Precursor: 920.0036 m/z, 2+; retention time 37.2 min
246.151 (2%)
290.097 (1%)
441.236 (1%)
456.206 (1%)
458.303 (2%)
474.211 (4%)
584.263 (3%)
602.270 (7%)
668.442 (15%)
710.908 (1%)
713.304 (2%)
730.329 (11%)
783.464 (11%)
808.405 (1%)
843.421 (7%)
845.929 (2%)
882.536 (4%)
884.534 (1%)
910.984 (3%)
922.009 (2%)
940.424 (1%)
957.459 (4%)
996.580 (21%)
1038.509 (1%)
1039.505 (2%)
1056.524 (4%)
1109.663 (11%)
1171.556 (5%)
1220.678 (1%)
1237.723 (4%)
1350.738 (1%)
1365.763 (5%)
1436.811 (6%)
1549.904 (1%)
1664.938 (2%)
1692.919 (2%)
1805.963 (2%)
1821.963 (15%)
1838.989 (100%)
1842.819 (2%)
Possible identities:
1. SSDLAQQLNVDPLLVAR: 0.99
Chemical formula: C79H135N23O27
Calculated mass: 1837.9898 Da
Bonds covered: 12 of 16
Organism: Periconia digitata
Explained peaks: precursor (1838.989); y9 (996.580); y6 (668.442); y7 (783.464); b7 (730.329); y10 (1109.663); b8 (843.421); b6 (602.270); y13 (1436.811); b11 (1171.556); y12 (1365.763); b5 (474.211); b9 (957.459); y8 (882.536); y11 (1237.723); b10 (1056.524); precursor-18^2 (910.984); b6-18 (584.263); b10-17 (1039.505); y2 (246.151); y15 (1664.938); b7-17 (713.304); y4 (458.303); b9-17 (940.424); y11-17 (1220.678); y14 (1549.904); b5-18 (456.206); b10-18 (1038.509); b3 (290.097)

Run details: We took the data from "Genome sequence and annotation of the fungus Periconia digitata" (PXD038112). The sample is from Periconia digitata. Proteomic data were generated to support genome annotation of the fungus Periconia digitata, grown in several liquid media. Mycelium proteins were extracted sequentially with different buffers and analysed by LC-MS/MS. Recorded for this sample: strain: Y3 (CNCM I-4278); material: mycelium. The enzyme used for digestion was trypsin. What were the spectra measured on? timsTOF Pro.